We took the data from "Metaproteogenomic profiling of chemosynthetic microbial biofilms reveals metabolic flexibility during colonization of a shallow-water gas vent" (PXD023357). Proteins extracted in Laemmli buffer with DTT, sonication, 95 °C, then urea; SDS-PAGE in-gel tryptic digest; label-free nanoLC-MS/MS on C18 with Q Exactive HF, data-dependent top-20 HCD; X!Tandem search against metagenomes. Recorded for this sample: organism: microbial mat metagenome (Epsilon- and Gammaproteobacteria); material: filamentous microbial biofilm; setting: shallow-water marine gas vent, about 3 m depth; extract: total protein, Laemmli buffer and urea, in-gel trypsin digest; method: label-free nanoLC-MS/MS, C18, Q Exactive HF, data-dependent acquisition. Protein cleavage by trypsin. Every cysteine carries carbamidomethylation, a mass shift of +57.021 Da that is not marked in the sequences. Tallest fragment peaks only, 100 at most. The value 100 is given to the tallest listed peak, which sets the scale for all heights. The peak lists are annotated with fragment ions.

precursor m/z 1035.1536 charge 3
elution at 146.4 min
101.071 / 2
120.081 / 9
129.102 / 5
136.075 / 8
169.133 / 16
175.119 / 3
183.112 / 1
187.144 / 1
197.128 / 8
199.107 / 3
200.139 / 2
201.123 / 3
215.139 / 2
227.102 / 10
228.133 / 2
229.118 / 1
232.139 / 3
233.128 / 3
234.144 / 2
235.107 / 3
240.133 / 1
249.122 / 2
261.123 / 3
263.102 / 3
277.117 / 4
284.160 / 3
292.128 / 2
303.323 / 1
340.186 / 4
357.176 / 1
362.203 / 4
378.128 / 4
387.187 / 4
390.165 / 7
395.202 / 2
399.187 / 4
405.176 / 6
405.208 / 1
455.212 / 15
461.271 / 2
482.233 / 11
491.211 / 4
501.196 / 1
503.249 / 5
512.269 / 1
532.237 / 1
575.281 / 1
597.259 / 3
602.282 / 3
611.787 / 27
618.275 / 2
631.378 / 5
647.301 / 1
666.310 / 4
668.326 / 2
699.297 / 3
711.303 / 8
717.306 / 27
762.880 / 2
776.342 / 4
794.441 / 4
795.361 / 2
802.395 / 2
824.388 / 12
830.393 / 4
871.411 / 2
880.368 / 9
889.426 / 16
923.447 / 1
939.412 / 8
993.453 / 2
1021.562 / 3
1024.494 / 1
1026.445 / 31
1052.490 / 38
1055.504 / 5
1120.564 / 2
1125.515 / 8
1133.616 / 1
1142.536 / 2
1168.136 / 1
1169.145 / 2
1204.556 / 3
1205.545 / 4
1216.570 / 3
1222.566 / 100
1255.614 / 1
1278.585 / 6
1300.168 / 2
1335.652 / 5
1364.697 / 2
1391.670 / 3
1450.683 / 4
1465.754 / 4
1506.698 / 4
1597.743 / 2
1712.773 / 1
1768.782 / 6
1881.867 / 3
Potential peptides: no peptide assigned